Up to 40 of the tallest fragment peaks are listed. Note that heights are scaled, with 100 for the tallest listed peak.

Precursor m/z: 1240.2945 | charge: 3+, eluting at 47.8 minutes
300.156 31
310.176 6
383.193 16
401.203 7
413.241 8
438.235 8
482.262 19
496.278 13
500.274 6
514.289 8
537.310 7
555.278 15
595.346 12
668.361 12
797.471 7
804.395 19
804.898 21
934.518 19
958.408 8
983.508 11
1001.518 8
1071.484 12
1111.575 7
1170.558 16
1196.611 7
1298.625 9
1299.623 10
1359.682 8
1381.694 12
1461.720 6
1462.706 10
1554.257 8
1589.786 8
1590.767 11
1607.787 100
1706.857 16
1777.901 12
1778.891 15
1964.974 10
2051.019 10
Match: LGELTVTDATPESLQLSWAVPEGQFDHFLVQYK
How sure: fairly high
Close rivals: none
Modified residues: none
Molecular formula: C171H256N40O53
Explained intensity: 78%
Assignments:
  300.156 b3
  310.176 y2
  383.193 int. VPEG
  401.203 int. GELT
  413.241 b4
  438.235 y3
  496.278 b5-H2O
  514.289 b5
  537.310 y4
  555.278 int. PESLQ
  595.346 b6-H2O
  668.361 int. PESLQL
  804.395 y13 2+
  804.898 y13 2+ isotope
  934.518 y7
  983.508 b10-H2O
  1001.518 b10
  1196.611 y9
  1359.682 y23 2+
  1381.694 y11
  1461.720 b27 2+
  1589.786 y13-H2O
  1590.767 y13-NH3
  1607.787 y13
  1706.857 y14
  1777.901 y15
  1778.891 y15 isotope
  2051.019 y17

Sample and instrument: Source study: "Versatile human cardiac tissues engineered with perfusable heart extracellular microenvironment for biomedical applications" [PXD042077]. Origin (species): Sus scrofa domesticus. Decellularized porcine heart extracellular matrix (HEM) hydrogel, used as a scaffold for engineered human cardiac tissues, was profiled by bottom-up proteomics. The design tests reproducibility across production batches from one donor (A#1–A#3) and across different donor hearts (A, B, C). Digestion: trypsin. Instrument = Q Exactive HF; fragmentation = HCD.